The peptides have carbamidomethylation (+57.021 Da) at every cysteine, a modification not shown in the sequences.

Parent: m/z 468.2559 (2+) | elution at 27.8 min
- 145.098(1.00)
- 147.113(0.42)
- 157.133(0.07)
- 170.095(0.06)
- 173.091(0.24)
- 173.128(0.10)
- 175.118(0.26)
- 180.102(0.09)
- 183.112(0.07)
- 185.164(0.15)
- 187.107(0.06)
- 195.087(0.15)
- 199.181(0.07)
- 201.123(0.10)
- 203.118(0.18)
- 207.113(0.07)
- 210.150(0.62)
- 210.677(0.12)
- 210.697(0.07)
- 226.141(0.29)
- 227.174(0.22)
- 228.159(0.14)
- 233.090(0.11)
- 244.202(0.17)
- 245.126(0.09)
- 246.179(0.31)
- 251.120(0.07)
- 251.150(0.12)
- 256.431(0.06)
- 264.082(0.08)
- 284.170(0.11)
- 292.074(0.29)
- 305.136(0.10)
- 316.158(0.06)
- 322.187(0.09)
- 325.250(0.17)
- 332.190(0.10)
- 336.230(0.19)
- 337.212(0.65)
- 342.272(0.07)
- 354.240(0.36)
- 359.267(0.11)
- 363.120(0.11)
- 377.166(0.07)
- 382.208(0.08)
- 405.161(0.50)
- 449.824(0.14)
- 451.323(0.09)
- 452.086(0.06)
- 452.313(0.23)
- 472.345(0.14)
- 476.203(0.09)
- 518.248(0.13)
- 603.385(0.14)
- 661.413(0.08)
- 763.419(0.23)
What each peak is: 147.11 -> y1; 246.18 -> y2; 359.27 -> y3; 472.35 -> y4; 603.39 -> y5; 763.42 -> y6; 382.21 -> y6(2+); 173.09 -> b2; 145.10 -> a2; 405.16 -> int. CML
Likeliest peptide: TACMLIVK, 99%
Molecular formula: C40H74N10O11S2
Calculated monoisotopic mass: 934.4980 Da
Precursor mass error: -0.8 ppm
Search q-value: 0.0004
From protein: WAP four-disulfide core domain protein 8 (WFDC8, Q8IUA0)
Residues: 143-150
Species: Homo sapiens
Neutral mass: 934.497 Da

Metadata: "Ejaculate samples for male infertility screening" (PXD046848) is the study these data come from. The specimen is from Homo sapiens. Sample details: material: whole ejaculate; clinical group: healthy normozoospermic fertile. The enzyme used for digestion was trypsin. The instrument was Q Exactive HF.